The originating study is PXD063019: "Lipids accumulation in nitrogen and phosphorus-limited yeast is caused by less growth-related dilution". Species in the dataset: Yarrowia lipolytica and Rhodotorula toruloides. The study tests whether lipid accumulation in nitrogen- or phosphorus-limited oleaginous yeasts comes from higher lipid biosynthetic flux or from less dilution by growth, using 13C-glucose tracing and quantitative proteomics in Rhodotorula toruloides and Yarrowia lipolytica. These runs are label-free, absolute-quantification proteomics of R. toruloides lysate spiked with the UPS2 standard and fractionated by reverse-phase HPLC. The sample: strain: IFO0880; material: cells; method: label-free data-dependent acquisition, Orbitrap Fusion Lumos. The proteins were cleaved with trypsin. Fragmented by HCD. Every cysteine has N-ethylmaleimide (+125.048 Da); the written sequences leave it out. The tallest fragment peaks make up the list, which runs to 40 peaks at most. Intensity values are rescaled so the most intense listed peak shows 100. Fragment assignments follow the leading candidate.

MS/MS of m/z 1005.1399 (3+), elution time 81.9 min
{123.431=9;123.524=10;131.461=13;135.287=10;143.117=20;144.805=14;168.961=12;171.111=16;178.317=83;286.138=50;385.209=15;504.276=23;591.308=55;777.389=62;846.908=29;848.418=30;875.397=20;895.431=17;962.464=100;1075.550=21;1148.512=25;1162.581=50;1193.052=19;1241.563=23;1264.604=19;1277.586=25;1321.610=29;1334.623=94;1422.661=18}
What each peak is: 143.117: a_2, 171.111: b_2, 286.138: b_3, 385.209: b_4, 504.276: y_4, 591.308: y_5, 777.389: y_6, 846.908: y_15 2+, 848.418: y_7, 875.397: y_16 2+, 895.431: b_8, 962.464: y_8, 1075.550: y_9, 1162.581: y_10, 1193.052: y_22 2+, 1241.563: y_23 2+, 1264.604: b_12, 1321.610: b_13, 1334.623: y_12
Top hit: AVDVFPHEPASNGPNFGDSLNAWSSELR (near certain)
Modifications: none
Monoisotopic mass: 3012.4002 Da
Mass error: -0.8 ppm
Explained intensity: 76%
Bond coverage: 16 of 27
Observed mass: 3012.398 Da
Cleavage: one end was not made by the enzyme
Residues the ladder does not order: A1-V2, H7-E8, P9-N12, P14-F16, G17-D18, S25-R28